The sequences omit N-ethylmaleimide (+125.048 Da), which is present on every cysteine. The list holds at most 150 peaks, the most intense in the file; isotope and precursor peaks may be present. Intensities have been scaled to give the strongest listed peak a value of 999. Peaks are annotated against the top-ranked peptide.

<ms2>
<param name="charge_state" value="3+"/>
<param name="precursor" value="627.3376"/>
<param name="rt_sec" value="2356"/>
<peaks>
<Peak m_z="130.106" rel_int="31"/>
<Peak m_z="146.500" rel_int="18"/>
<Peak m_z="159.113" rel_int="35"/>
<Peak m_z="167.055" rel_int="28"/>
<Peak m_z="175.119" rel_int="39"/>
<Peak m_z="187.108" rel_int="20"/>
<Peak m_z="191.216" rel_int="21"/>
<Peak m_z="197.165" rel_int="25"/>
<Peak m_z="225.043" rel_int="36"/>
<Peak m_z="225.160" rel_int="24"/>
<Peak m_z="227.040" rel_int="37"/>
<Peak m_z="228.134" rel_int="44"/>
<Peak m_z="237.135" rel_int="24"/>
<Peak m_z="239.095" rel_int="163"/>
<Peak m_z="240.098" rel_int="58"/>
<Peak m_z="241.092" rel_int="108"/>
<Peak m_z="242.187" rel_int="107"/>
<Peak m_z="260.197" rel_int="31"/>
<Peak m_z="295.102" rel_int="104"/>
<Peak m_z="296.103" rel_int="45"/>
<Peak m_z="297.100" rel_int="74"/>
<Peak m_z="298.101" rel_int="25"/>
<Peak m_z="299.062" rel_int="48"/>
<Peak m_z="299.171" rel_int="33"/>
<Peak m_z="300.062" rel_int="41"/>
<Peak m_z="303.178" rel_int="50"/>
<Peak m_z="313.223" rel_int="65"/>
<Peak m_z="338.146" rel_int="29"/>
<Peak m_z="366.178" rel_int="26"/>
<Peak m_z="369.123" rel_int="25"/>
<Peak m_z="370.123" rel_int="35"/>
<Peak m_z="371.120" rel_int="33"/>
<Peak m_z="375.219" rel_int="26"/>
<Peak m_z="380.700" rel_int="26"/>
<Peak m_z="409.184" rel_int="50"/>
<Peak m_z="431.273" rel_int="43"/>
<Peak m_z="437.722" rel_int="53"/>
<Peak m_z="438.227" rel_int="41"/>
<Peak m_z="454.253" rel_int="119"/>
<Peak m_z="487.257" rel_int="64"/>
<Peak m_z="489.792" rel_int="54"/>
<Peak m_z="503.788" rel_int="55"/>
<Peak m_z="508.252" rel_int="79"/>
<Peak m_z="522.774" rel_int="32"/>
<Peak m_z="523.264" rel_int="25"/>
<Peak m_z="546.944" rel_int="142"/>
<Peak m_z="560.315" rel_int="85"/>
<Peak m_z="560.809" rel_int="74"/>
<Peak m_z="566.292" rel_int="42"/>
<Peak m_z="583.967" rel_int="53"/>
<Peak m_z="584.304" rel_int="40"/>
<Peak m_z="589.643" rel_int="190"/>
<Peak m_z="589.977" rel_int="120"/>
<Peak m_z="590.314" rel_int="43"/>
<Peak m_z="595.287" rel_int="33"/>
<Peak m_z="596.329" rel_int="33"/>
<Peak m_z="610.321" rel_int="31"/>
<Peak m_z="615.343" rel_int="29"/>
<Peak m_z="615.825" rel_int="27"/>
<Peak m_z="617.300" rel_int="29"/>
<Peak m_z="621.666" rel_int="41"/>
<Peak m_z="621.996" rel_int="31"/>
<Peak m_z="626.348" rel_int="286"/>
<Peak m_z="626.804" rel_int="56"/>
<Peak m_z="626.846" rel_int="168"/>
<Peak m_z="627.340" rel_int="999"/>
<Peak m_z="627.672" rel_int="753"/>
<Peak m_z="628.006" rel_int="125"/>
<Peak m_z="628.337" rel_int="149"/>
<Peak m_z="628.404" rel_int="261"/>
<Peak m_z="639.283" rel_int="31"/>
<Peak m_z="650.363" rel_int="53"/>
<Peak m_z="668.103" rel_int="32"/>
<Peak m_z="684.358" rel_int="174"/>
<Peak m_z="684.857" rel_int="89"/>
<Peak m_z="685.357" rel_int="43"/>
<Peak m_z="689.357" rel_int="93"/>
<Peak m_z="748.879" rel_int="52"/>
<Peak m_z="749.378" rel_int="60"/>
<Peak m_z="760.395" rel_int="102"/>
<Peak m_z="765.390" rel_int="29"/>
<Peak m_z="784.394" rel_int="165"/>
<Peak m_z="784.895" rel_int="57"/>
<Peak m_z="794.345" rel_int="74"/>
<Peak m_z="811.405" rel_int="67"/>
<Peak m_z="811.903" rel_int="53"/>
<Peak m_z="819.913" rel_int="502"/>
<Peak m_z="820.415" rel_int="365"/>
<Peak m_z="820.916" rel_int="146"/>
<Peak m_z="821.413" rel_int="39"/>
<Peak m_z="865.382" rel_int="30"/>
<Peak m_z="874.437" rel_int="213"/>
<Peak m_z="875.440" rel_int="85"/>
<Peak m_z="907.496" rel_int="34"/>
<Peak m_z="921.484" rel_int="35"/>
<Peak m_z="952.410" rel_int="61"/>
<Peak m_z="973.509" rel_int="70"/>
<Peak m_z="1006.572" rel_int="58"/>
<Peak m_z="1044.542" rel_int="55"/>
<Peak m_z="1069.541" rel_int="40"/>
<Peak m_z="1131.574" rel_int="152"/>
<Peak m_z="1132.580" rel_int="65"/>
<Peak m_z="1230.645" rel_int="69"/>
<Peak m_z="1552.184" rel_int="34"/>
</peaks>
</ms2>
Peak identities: 159.113 is int(VS-CO) | 175.119 is y1 | 187.108 is int(VS) | 225.160 is b2-NH3 | 237.135 is int(HV) | 242.187 is b2 | 303.178 is y2 | 313.223 is b3 | 338.146 is int(AEH) | 366.178 is int(EHV) | 375.219 is b7++ | 380.700 is y6++ | 409.184 is int(AAEH) | 431.273 is y3 | 437.722 is y7++ | 438.227 is y7++ isotope | 454.253 is b9++ | 487.257 is y8++ | 503.788 is b10++ | 522.774 is y9++ | 523.264 is y14+++ | 546.944 is y15+++ | 560.315 is y4 | 560.809 is b11++ | 566.292 is y10++ | 589.643 is y16+++ | 589.977 is y16+++ isotope | 590.314 is y16+++ 2nd isotope | 596.329 is b12++ | 615.825 is y11++ | 621.666 is precursor-NH3+++ | 621.996 is precursor-NH3+++ isotope | 627.340 is precursor+++ | 627.672 is precursor+++ isotope | 628.006 is precursor+++ 2nd isotope | 628.337 is precursor+++ 3rd isotope | 650.363 is b6 | 684.358 is y12++ | 684.857 is y12++ isotope | 685.357 is y12++ 2nd isotope | 689.357 is y5 | 748.879 is y13++ | 749.378 is y13++ isotope | 760.395 is y6 | 784.394 is y14++ | 784.895 is y14++ isotope | 811.405 is y15-NH3++ | 811.903 is y15-NH3++ isotope | 819.913 is y15++ | 820.415 is y15++ isotope | 820.916 is y15++ 2nd isotope | 821.413 is y15++ 3rd isotope | 874.437 is y7 | 875.440 is y7 isotope | 907.496 is b9 | 973.509 is y8 | 1006.572 is b10 | 1044.542 is y9 | 1131.574 is y10 | 1132.580 is y10 isotope | 1230.645 is y11
Best candidate: LKAAEHVSAVNAEEKQR
ID confidence: almost certain, 99%
Mods: none; Theoretical neutral mass: 1878.9912 Da; Precursor error: -0.1 ppm; Share of listed intensity explained: 72%; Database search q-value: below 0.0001; Protein: Kinesin heavy chain (Khc, P17210); Protein's organism: Drosophila melanogaster; Measured neutral mass: 1878.991 Da; Order not shown by the fragments: none

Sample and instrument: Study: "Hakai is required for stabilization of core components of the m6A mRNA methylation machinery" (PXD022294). Organism: Drosophila melanogaster. Sample details: strain: S2R+; material: cells; genotype: control knockdown (lacZ dsRNA). The proteins had been digested by trypsin. Run on Q Exactive Plus, fragmented with HCD.